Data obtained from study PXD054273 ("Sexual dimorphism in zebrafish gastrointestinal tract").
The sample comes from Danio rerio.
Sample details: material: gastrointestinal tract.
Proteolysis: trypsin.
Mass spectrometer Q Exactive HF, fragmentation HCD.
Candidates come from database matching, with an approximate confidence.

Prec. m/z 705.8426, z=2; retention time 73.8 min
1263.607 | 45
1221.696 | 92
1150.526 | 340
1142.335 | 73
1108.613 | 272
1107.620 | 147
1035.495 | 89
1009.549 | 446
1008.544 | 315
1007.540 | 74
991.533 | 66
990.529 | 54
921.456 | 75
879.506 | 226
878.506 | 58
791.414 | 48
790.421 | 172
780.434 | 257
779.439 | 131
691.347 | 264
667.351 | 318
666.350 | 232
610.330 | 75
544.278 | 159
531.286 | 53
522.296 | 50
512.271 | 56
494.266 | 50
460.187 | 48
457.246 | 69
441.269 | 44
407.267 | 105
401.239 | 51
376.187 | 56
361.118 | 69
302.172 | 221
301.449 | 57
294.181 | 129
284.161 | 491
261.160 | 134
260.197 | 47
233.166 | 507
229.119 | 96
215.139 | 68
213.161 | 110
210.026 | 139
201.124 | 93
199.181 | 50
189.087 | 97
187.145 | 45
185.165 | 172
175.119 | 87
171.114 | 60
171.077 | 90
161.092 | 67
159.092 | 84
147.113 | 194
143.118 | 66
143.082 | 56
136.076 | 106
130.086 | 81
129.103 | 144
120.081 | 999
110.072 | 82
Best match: FLDNMVFSYFK (99%)
PTMs: none | Chemical formula: C69H95N13O17S | Monoisotopic mass: 1409.6690 Da | Backbone bonds with an ion: 10 of 10 | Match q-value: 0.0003 | Taxon: Danio rerio | Order not shown by the fragments: none
Fragment assignments: 120.08 (imm F), 129.10 (y1-H2O), 130.09 (y1-NH3), 136.08 (imm Y), 147.11 (y1), 233.17 (a2), 261.16 (b2), 294.18 (y2), 361.12 (internal DNM), 376.19 (b3), 457.25 (y3), 460.19 (internal DNMV), 544.28 (y4), 691.35 (y5), 790.42 (y6), 921.46 (y7), 1035.50 (y8), 1150.53 (y9), 1263.61 (y10)